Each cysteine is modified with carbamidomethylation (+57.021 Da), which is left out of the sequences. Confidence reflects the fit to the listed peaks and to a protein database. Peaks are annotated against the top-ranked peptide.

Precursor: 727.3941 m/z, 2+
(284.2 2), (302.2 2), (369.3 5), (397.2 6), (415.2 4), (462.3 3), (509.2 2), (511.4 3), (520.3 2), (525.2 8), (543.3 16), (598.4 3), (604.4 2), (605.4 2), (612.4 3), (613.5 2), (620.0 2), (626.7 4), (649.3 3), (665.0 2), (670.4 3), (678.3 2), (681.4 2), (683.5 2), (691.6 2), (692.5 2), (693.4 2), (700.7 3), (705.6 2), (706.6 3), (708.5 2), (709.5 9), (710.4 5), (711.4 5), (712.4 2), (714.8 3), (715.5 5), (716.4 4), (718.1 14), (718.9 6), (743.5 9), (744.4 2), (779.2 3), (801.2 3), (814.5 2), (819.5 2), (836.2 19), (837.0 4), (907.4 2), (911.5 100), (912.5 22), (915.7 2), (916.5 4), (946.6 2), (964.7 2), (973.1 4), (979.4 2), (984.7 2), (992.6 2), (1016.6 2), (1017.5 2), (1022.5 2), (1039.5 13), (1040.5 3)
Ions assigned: 462.3 y3 +TWR; 743.5 y6 +PAL; 911.5 y8 +PA; 1039.5 y9 +Q; 302.2 b3 +ETA; 415.2 b4 +L; 543.3 b5 +Q; 711.4 b7 +PA; 992.6 b10 +PAL; 284.2 b3-H2O; 397.2 b4-H2O; 525.2 b5-H2O; 693.4 b7-H2O; 718.1 prec-H2O²⁺; 712.4 b7 13C; 744.4 y6 13C; 912.5 y8 13C; 1040.5 y9 13C
Putative peptide: ETALQPAPALTWR
ID confidence: secure, 99%
Modified residues: none
Formula: C66H104N18O19
Calculated monoisotopic mass: 1452.7725 Da
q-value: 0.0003
Protein match: Lysosomal alpha-glucosidase (CGI_10009967, K1PC20)
Position in protein: 165-177
Order taken from the database: E1-A3, P6-A7, P8-L10, T11-R13

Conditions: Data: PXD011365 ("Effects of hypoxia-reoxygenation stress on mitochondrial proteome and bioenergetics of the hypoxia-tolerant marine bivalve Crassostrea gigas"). The sample analysed here came from Magallana gigas. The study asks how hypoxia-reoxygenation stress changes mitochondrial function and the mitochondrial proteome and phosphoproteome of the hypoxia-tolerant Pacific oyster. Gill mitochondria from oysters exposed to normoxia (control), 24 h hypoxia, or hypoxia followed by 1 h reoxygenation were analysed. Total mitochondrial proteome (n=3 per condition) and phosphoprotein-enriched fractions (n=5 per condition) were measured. Recorded for this sample: material: gill mitochondria; extract: phosphoprotein-enriched mitochondrial proteins. The proteins had been digested by trypsin. Dissociation method: CID. Fragment m/z values are accurate only to about 0.5.